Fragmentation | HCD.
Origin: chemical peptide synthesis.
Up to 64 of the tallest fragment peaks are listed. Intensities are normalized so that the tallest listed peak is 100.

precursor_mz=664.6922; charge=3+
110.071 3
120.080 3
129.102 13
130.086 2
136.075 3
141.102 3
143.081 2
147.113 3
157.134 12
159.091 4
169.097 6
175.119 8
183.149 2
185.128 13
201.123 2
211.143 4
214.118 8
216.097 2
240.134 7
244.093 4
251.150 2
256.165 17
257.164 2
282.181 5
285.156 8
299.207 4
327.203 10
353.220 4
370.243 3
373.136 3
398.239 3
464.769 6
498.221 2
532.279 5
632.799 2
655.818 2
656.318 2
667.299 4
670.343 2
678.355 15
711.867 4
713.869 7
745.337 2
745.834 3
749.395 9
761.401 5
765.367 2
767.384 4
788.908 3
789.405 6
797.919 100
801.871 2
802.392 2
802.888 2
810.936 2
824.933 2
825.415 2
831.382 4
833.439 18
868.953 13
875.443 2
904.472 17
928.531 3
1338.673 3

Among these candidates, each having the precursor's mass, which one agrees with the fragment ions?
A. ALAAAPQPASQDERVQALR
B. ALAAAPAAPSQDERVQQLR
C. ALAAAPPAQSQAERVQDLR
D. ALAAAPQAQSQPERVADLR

It's B: ALAAAPAAPSQDERVQQLR. Matched b and y ions stand at 10 for A, 15 for B, 10 for C and 10 for D.

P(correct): 99%
Fragment ions: 175.119 (y1+); 928.531 (y7+); 464.769 (y7++); 678.355 (y11++); 713.869 (y12++); 749.395 (y13++); 797.919 (y14++); 833.439 (y15++); 868.953 (y16++); 904.472 (y17++); 185.128 (b2+); 256.165 (b3+); 327.203 (b4+); 398.239 (b5+); 788.908 (b16++); 1338.673 (y11-NH3+); 789.405 (y14-NH3++); 157.134 (a2+); 299.207 (a4+); 370.243 (a5+); 141.102 (int(AP-CO)); 143.081 (int(AA)); 169.097 (int(AP)); 214.118 (int(AAA)); 216.097 (int(SQ)); 240.134 (int(AAP)); 244.093 (int(QD)); 373.136 (int(QDE))